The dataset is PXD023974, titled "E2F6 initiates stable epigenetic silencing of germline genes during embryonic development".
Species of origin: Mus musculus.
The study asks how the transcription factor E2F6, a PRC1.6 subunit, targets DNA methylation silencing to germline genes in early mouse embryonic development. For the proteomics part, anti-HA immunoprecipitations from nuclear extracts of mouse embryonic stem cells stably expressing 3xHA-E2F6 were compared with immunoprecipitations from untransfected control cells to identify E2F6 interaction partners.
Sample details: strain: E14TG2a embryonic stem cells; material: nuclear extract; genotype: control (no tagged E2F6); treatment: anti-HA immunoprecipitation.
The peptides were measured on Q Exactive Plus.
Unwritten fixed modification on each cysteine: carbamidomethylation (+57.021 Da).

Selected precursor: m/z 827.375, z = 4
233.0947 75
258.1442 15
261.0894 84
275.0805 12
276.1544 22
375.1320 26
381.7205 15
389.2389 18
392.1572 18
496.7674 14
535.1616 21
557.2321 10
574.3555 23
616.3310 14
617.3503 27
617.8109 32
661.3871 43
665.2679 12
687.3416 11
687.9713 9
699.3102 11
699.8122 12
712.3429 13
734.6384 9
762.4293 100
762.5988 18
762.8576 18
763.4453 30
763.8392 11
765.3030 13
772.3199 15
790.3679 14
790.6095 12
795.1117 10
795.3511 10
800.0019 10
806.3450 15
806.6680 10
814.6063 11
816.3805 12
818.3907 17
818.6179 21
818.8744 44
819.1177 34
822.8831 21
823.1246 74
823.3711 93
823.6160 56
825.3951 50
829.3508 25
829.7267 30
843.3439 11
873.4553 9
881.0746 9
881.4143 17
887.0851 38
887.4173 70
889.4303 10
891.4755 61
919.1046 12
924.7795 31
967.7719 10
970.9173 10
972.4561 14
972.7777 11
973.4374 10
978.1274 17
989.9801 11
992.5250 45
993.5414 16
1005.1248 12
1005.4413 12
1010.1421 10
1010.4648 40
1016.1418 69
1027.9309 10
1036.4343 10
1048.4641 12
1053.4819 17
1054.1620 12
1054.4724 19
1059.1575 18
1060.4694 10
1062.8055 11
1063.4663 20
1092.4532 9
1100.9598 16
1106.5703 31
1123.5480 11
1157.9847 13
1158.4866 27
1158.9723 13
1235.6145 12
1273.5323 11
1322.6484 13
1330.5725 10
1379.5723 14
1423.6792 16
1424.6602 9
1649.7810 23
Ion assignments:
276.1544 y2
389.2389 y3
574.3555 y5
661.3871 y6
762.4293 y7
381.7205 y7++
891.4755 y8
992.5250 y9
496.7674 y9++
1106.5703 y10
1235.6145 y11
1322.6484 y12
1423.6792 y13
712.3429 y13++
1649.7810 y15
825.3951 y15++
889.4303 y16++
829.7267 y22+++
887.0851 y24+++
924.7795 y25+++
978.1274 y26+++
1016.1418 y27+++
1059.1575 y28+++
261.0894 b2
375.1320 b3
535.1616 b4
665.2679 b11++
765.3030 b13++
829.3508 b14++
1036.4343 b18++
1100.9598 b19++
1157.9847 b20++
772.3199 b20+++
973.4374 b26+++
258.1442 y2-H2O
873.4553 y8-H2O
816.3805 y15-H2O++
1027.9309 b18-NH3++
1092.4532 b19-NH3++
233.0947 a2
822.8831 p-H2O++++
823.1246 p-NH3++++
275.0805 NC internal
763.4453 y7 M+1
823.3711 p-NH3++++ M+1
823.6160 p-NH3++++ M+2
887.4173 y24+++ M+1
993.5414 y9 M+1
1158.4866 b20++ M+1
1158.9723 b20++ M+2
1424.6602 y13 M+1
Interpretation: MENCLGDSRHEAEKPETSENTETSGKIEK (firm, 99%)
Mods: only the fixed ones; Chemical formula: C132H216N40O55S2; Monoisotopic mass: 3305.4776 Da; Organism: Mus musculus; Neutral mass: 3305.471 Da